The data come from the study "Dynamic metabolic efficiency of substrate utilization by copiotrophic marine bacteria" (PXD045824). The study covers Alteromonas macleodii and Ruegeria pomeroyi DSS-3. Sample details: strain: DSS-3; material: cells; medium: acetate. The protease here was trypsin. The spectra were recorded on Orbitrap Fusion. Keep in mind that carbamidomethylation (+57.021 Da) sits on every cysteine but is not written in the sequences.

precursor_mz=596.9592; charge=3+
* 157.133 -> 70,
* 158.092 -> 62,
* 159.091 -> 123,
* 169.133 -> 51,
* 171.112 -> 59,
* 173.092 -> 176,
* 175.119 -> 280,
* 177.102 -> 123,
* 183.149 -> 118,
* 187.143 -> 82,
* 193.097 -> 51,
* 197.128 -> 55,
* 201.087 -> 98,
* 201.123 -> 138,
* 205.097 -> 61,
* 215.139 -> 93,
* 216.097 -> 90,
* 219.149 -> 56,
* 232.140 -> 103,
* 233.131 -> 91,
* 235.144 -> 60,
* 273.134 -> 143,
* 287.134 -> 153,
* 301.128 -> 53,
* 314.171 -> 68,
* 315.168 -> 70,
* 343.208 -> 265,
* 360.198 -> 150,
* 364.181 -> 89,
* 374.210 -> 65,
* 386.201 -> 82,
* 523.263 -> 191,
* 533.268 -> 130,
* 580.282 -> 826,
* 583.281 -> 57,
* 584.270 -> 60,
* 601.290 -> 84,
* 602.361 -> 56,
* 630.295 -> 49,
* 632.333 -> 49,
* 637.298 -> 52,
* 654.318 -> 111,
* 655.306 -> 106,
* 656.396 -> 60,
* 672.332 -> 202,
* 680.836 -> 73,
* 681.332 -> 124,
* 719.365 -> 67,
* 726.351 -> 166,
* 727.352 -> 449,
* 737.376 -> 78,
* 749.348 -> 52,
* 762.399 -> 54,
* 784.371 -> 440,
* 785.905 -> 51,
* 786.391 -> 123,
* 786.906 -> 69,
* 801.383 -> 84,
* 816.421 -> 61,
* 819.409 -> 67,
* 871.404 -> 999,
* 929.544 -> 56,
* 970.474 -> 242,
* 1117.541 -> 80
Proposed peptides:
- ATGGVTNAFVSGFGYQGR | 0.99
Modified residues: none
Explained intensity: 64%
Bond coverage: 14 of 17
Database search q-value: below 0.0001
Protein match: Adenine deaminase (ade, Q5LM18)
Protein positions: 461-478
Species: Ruegeria pomeroyi
Measured neutral mass: 1787.856 Da
Explained peaks:
* 157.133 -> 70 <unassigned>,
* 158.092 -> 62 <y1-NH3>,
* 159.091 -> 123 <unassigned>,
* 169.133 -> 51 <unassigned>,
* 171.112 -> 59 <unassigned>,
* 173.092 -> 176 <b2>,
* 175.119 -> 280 <y1>,
* 177.102 -> 123 <int(GF-CO)>,
* 183.149 -> 118 <unassigned>,
* 187.143 -> 82 <unassigned>,
* 193.097 -> 51 <unassigned>,
* 197.128 -> 55 <unassigned>,
* 201.087 -> 98 <unassigned>,
* 201.123 -> 138 <int(VT)>,
* 205.097 -> 61 <int(GF)>,
* 215.139 -> 93 <unassigned>,
* 216.097 -> 90 <int(TN)>,
* 219.149 -> 56 <unassigned>,
* 232.140 -> 103 <y2>,
* 233.131 -> 91 <unassigned>,
* 235.144 -> 60 <unassigned>,
* 273.134 -> 143 <unassigned>,
* 287.134 -> 153 <b4>,
* 301.128 -> 53 <unassigned>,
* 314.171 -> 68 <unassigned>,
* 315.168 -> 70 <int(VTN)>,
* 343.208 -> 265 <unassigned>,
* 360.198 -> 150 <y3>,
* 364.181 -> 89 <y6^2>,
* 374.210 -> 65 <unassigned>,
* 386.201 -> 82 <b5>,
* 523.263 -> 191 <y4>,
* 533.268 -> 130 <unassigned>,
* 580.282 -> 826 <y5>,
* 583.281 -> 57 <b7-H2O>,
* 584.270 -> 60 <b7-NH3>,
* 601.290 -> 84 <b7>,
* 602.361 -> 56 <unassigned>,
* 630.295 -> 49 <unassigned>,
* 632.333 -> 49 <unassigned>,
* 637.298 -> 52 <unassigned>,
* 654.318 -> 111 <b8-H2O>,
* 655.306 -> 106 <b8-NH3>,
* 656.396 -> 60 <unassigned>,
* 672.332 -> 202 <b8>,
* 680.836 -> 73 <unassigned>,
* 681.332 -> 124 <unassigned>,
* 719.365 -> 67 <unassigned>,
* 726.351 -> 166 <unassigned>,
* 727.352 -> 449 <y6>,
* 737.376 -> 78 <unassigned>,
* 749.348 -> 52 <unassigned>,
* 762.399 -> 54 <unassigned>,
* 784.371 -> 440 <y7>,
* 785.905 -> 51 <unassigned>,
* 786.391 -> 123 <unassigned>,
* 786.906 -> 69 <unassigned>,
* 801.383 -> 84 <b9-H2O>,
* 816.421 -> 61 <unassigned>,
* 819.409 -> 67 <unassigned>,
* 871.404 -> 999 <y8>,
* 929.544 -> 56 <unassigned>,
* 970.474 -> 242 <y9>,
* 1117.541 -> 80 <y10>